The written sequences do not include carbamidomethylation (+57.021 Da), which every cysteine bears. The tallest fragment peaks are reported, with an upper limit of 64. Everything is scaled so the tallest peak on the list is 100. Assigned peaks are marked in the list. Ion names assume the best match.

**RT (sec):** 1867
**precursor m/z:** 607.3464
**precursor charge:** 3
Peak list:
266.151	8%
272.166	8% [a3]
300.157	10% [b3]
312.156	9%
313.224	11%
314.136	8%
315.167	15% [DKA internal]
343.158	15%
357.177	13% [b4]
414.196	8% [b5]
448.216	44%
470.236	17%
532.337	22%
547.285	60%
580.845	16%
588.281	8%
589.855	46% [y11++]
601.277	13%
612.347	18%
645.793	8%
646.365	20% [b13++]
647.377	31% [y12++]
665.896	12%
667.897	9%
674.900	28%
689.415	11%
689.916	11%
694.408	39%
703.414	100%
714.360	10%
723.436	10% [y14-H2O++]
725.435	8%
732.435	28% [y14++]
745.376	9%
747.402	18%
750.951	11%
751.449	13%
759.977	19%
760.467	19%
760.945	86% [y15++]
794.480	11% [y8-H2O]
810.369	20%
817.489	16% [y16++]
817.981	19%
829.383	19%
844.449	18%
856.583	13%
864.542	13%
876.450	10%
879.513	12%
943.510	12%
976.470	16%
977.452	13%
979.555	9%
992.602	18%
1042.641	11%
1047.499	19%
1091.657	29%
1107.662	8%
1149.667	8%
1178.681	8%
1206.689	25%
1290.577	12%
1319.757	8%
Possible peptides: {"ADLGGIDLRPGLLVDKAP": "90%"}
Mods: none
Error: -1.6 ppm
Explained intensity: 25%
Backbone bonds with an ion: 7 of 17
Protein: AsmA family protein (MXAN_0182, Q1DFV8)
Organism: Myxococcus xanthus
Termini: one end was not made by the enzyme
Stretches of unproven order: A1-D2, L8-L13, V14-P18

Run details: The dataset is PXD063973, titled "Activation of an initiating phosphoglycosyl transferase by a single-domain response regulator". organism=Myxococcus xanthus DK 1622. Recorded for this sample: strain: DK1622 background; material: cells. For digestion, trypsin was used. Acquired on Orbitrap Exploris 480 with HCD.